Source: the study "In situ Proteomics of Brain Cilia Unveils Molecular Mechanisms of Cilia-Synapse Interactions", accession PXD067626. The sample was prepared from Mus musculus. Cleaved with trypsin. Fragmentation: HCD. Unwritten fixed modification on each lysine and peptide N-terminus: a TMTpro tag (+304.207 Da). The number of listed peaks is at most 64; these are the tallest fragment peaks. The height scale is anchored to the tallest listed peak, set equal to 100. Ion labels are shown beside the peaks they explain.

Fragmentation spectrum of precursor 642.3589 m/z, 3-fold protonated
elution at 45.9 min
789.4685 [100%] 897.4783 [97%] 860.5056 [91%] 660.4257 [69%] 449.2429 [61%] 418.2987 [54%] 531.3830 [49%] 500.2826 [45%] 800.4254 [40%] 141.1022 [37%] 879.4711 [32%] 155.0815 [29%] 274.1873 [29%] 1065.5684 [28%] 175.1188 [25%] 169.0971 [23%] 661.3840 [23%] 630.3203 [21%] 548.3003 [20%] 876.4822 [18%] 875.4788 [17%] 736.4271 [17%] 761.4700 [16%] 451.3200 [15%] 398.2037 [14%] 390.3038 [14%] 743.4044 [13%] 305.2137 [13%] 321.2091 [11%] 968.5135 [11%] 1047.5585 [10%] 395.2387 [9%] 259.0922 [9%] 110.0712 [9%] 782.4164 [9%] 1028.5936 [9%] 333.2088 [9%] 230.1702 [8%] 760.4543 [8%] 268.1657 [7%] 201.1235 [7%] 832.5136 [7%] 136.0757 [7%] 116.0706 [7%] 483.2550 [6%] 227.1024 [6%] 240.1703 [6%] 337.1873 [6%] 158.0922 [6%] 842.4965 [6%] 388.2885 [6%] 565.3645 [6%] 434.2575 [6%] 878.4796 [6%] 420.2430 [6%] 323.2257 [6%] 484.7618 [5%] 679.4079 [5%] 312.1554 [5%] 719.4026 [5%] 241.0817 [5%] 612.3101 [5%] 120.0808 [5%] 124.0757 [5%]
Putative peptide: none found
Observed mass: 1924.055 Da